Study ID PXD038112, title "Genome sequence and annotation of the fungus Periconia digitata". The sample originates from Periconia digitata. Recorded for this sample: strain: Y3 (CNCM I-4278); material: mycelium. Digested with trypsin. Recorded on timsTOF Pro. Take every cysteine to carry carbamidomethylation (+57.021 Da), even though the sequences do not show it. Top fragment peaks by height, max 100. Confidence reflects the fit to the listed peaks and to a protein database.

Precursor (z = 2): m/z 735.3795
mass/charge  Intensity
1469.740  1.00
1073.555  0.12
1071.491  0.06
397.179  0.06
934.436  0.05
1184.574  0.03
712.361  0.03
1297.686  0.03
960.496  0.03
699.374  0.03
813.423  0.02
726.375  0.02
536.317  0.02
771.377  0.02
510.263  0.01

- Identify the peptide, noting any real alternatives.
  TALLHYNFLPSGH [99%]

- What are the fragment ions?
  397.179 y(4)
510.263 y(5)
771.377 y(7)
934.436 y(8)
1071.491 y(9)
1184.574 y(10)
1297.686 y(11)
536.317 b(5)
699.374 b(6)
813.423 b(7)
960.496 b(8)
1073.555 b(9)
726.375 prec-18^2
1469.740 prec

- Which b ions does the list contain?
  b5, b6, b7, b8 and b9.

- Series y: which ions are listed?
  y4, y5, y7, y8, y9, y10 and y11.

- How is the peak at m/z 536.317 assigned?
  The signal at m/z 536.317 corresponds to b(5), namely the first 5 residues (TALLH), charge 1+.